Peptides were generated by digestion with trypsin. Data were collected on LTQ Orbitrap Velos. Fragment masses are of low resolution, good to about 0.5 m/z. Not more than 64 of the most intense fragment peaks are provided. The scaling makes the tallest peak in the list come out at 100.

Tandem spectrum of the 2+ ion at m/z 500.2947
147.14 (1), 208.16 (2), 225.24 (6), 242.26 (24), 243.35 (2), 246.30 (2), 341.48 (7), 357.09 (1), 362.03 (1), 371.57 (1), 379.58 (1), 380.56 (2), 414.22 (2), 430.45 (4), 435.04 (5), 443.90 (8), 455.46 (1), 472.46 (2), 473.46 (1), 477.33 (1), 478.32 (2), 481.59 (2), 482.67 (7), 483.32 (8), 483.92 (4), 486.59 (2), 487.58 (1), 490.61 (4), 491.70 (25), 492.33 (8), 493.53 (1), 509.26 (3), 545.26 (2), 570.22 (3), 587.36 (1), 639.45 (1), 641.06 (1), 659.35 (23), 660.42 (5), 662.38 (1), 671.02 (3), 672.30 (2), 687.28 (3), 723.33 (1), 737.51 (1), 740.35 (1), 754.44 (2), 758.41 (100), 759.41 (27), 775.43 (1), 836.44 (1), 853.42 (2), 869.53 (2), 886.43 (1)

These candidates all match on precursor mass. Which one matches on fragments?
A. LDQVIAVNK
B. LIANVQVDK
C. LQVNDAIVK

Answer: C (LQVNDAIVK).

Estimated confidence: 0.99
Ions assigned: 545.26 y5, 659.35 y6, 758.41 y7, 443.90 y8++, 242.26 b2, 570.22 b5, 853.42 b8, 869.53 y8-NH3, 225.24 b2-NH3, 660.42 y6 iso1, 759.41 y7 iso1